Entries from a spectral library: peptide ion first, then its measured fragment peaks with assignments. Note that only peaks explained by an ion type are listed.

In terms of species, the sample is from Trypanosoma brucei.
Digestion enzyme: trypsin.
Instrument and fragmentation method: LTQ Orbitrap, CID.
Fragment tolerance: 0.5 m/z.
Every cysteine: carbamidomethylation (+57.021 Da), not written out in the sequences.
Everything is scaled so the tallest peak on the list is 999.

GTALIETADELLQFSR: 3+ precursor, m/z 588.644
262.19 294 y2
379.17 432 b8 2+
409.40 947 y3
537.31 999 y4
557.33 236 a6
567.25 482 b6-H2O
614.56 384 b12 2+
650.56 471 y5
654.85 348 y11 2+
668.36 225 b7-H2O
711.46 482 y12 2+
751.83 317 b14 2+
767.81 262 y13 2+
795.47 256 b15 2+
1001.43 611 b10
Estimated probability: 99%